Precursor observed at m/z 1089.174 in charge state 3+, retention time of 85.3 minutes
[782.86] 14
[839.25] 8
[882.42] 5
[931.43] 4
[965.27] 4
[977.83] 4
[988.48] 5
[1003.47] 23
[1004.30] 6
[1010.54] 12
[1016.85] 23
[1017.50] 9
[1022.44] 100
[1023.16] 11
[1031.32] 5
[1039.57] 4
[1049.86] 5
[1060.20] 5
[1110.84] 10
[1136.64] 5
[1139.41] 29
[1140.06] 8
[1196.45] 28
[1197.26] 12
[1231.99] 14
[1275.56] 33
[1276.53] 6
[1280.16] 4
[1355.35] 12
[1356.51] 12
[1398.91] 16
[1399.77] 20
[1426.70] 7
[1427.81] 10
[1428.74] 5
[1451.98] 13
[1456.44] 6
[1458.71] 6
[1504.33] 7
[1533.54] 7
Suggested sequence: SLGPNSC[+57.0215]SANGPGLYLIHGPN[-17.0265]LYC[+57.0215]YSDVEK
Conf.: 0.35
Measured neutral mass: 3264.500 Da
Interpreted peaks: y12 1427.81 | y13^2 782.86 | y19^2 1110.84 | y20^2 1139.41 | y21^2 1196.45 | y22^2 1231.99 | y23^2 1275.56 | y25^2 1398.91 | y26^2 1456.44 | y27^3 1003.47 | y28^2 1533.54 | y28^3 1022.44 | b10 988.48 | y7-18 882.42 | b15-17 1458.71 | a11 1017.50 | y12+i 1428.74

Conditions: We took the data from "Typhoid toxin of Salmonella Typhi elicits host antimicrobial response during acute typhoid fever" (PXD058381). Origin (species): Homo sapiens. Recorded for this sample: material: blood plasma, immunodepleted of 14 abundant proteins. The enzyme used for digestion was trypsin. The fragmentation method was CID, and the measurements were made on LTQ Orbitrap Elite. Fragment m/z values are accurate only to about 0.5.